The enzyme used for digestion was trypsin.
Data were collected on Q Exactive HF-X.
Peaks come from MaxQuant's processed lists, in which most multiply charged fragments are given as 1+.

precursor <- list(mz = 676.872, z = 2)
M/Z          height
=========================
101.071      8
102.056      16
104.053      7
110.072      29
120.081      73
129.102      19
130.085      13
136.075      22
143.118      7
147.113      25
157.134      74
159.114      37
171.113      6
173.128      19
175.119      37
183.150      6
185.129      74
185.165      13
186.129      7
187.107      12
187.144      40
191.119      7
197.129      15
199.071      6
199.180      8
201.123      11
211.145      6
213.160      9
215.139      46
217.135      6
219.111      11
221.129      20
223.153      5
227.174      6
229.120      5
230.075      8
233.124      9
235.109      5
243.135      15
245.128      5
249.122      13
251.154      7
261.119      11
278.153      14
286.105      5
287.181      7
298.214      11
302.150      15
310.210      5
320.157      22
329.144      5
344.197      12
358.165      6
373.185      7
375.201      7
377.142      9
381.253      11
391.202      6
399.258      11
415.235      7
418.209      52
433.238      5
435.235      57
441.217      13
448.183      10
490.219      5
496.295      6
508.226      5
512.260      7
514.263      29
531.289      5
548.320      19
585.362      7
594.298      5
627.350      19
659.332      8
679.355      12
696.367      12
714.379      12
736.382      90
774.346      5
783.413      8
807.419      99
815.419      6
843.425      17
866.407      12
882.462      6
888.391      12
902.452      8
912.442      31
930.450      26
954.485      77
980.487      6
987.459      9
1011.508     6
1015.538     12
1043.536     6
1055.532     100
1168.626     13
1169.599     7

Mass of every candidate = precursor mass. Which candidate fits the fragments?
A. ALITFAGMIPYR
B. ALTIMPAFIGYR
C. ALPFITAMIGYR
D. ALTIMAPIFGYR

Candidate A.

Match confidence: confident, 99%
Fragment matches: {"imm. M": 104.053, "imm. F": 120.081, "imm. Y": 136.075, "a2+": 157.134, "y1+": 175.119, "int IP-CO": 183.150, "b2+": 185.129, "int IT-CO": 187.144, "int IT-H2O": 197.129, "int LI-CO": 199.180, "int IP": 211.145, "int IT": 215.139, "int TF-CO": 221.129, "int LI": 227.174, "int TF": 249.122, "b3+": 298.214, "b4-H2O+": 381.253, "b4+": 399.258, "y3-NH3+": 418.209, "y3+": 435.235, "y4-NH3+": 531.289, "y4+": 548.320, "y5+": 679.355, "y6+": 736.382, "y7+": 807.419, "y8+": 954.485, "y9+": 1055.532, "y10+": 1168.626}